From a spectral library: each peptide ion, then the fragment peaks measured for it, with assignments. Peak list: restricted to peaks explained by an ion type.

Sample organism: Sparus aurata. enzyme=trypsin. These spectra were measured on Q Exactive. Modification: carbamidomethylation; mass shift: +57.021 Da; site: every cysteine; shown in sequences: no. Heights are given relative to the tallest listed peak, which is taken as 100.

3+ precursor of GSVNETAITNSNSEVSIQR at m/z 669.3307
158.091 / 17 y1-NH3
175.118 / 70 y1
226.117 / 22 b3-H2O
303.176 / 20 y2
416.260 / 14 y3
503.291 / 100 y4
602.359 / 76 y5
731.402 / 39 y6
760.392 / 15 y14²⁺
818.430 / 55 y7
932.475 / 26 y8
1019.504 / 18 y9
1116.525 / 21 y10-NH3
1133.553 / 17 y10
1234.598 / 13 y11
Chance of being right: 99%

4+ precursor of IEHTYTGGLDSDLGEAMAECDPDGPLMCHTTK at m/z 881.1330
258.106 / 31 internal GEA
343.159 / 21 internal GGLD
380.189 / 27 b3
486.264 / 17 y4
628.789 / 47 y11²⁺
636.275 / 24 b12-H2O²⁺
645.282 / 19 b12²⁺
646.288 / 24 y5
745.346 / 16 b6
766.315 / 22 y13²⁺
777.333 / 18 y6
859.391 / 40 b8
866.352 / 19 y15²⁺
931.872 / 21 y16²⁺
972.469 / 25 b9
987.477 / 21 y8
1044.491 / 62 y9
1060.423 / 41 y19²⁺
1256.571 / 100 y11
1289.554 / 56 b12
1371.586 / 21 y12
Chance of being right: 99%

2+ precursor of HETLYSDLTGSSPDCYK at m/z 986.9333
147.112 / 21 y1
239.113 / 34 a2
249.097 / 14 b2-H2O
267.108 / 100 b2
368.155 / 19 b3
470.205 / 25 y3
682.282 / 47 y5
769.310 / 20 y6
846.354 / 15 b7
856.345 / 11 y7
913.369 / 34 y8
959.450 / 19 b8
977.917 / 10 parent-H2O²⁺
978.425 / 15 parent-NH3²⁺
1014.421 / 21 y9
1329.558 / 30 y12
1492.620 / 21 y13
1706.750 / 23 y15
1707.748 / 27 y15 M+1
Chance of being right: 99%